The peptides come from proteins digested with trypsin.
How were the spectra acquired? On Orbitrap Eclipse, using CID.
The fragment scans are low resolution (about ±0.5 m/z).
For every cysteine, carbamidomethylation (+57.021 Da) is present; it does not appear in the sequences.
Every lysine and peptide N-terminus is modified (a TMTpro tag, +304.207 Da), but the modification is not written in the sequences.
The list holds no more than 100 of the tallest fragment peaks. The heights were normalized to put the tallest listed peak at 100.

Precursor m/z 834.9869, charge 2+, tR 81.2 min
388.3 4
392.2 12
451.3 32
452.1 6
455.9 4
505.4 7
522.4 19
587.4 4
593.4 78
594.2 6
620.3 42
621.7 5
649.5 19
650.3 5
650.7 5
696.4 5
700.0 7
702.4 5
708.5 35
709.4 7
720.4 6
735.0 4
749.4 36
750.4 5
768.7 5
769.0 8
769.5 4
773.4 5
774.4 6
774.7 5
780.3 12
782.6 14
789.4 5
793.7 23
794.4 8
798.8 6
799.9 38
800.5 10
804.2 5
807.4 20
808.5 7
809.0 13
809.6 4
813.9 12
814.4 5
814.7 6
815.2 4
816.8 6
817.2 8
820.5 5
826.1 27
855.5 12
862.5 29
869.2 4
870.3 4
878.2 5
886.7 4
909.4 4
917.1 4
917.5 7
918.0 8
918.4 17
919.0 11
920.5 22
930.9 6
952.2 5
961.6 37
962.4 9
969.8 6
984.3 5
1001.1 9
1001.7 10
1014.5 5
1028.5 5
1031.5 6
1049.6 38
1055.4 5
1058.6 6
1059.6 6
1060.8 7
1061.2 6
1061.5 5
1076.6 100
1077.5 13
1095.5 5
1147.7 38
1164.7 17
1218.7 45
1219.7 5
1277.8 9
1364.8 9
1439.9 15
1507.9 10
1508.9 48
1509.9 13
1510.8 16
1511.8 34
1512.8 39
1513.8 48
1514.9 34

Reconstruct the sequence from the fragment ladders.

The precursor m/z of 834.9869 at charge 2+ translates to a neutral mass of 1667.959 Da.

With water plus a proton (19.018) as the starting point, the y ladder from the C-terminus reads:
y1 451.3: +432.3 = K(+304.21)
y2 522.4: +71.1 = A
y3 593.4: +71.0 = A
y4 708.5: +115.1 = D
y5 807.4: +98.9 = V
y6 920.5: +113.1 = L/I
y7 1049.6: +129.1 = E
y8 1164.7: +115.1 = D
y9 1277.8: +113.1 = L/I
Remainder from the last y ion to MH+: 391.2 = S with the terminal +304.21

Reading the b ions from the N-terminus, with a proton (1.007) as the start:
b1 392.2: +391.2 = S with the terminal +304.21
b3 620.3: +228.1 = possibly D + L/I, or E + V, or M + P, or N + N
b4 749.4: +129.1 = E
b5 862.5: +113.1 = L/I
b6 961.6: +99.1 = V
b7 1076.6: +115.0 = D
b8 1147.7: +71.1 = A
b9 1218.7: +71.0 = A
Subtracting water and the last b ion from MH+: 432.3 = K(+304.21)

This spectrum was matched to SLDELVDAAK, which has a computed mass of 1667.959 Da. Note that the steps do not separate L from I.

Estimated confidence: firm, 99%
Fragment annotation:
m/z 392.2: b1
m/z 451.3: y1
m/z 522.4: y2
m/z 593.4: y3
m/z 620.3: b3
m/z 708.5: y4
m/z 709.4: y4 iso1
m/z 749.4: b4
m/z 750.4: b4 iso1
m/z 789.4: y5-H2O
m/z 807.4: y5
m/z 808.5: y5 iso1
m/z 826.1: prec-H2O++
m/z 862.5: b5
m/z 920.5: y6
m/z 961.6: b6
m/z 962.4: b6 iso1
m/z 1031.5: y7-H2O
m/z 1049.6: y7
m/z 1058.6: b7-H2O
m/z 1076.6: b7
m/z 1077.5: b7 iso1
m/z 1147.7: b8
m/z 1164.7: y8
m/z 1218.7: b9
m/z 1219.7: b9 iso1
m/z 1277.8: y9